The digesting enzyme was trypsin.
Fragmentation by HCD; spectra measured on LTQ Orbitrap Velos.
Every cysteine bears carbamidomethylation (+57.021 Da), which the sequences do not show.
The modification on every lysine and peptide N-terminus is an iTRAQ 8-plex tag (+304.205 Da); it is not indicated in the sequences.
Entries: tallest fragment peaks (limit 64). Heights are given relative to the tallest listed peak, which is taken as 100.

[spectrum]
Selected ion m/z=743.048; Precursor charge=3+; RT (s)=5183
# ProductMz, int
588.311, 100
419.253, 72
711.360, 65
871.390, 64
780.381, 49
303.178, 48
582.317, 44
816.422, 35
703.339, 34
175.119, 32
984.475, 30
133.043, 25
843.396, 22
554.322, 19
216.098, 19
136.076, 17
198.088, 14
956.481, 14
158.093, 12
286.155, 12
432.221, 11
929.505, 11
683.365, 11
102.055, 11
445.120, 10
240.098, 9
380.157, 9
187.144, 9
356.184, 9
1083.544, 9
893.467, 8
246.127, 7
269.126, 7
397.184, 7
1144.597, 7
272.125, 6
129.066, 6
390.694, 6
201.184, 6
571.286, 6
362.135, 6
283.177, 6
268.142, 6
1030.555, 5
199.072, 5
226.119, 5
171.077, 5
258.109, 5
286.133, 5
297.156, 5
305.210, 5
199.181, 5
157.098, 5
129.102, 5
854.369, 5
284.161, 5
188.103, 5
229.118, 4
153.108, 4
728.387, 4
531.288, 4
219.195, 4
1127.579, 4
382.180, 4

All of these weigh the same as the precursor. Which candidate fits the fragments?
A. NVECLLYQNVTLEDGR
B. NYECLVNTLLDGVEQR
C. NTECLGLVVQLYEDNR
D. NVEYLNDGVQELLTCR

Answer: B
Counting the matched b and y ions gives 2 for A, 16 for B, 2 for C and 2 for D.

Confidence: secure
Peaks accounted for: immonium E = 102.055 | internal-GV-28 = 129.102 | immonium C(cam) = 133.043 | immonium Y = 136.076 | internal-GV = 157.098 | y1-17 = 158.093 | y1 = 175.119 | internal-NT-28 = 188.103 | internal-NT-18 = 198.088 | internal-NT = 216.098 | internal-LD = 229.118 | internal-EQ-18 = 240.098 | internal-EQ = 258.109 | internal-DGV = 272.125 | y2-17 = 286.155 | y2 = 303.178 | whole tag = 305.210 | b1 = 419.253 | y3 = 432.221 | y4 = 531.288 | a2 = 554.322 | y5-17 = 571.286 | b2 = 582.317 | y5 = 588.311 | a3 = 683.365 | y6 = 703.339 | b3 = 711.360 | y7 = 816.422 | a4 = 843.396 | b4-17 = 854.369 | b4 = 871.390 | y8 = 929.505 | a5 = 956.481 | b5 = 984.475 | y9 = 1030.555 | b6 = 1083.544 | y10-17 = 1127.579 | y10 = 1144.597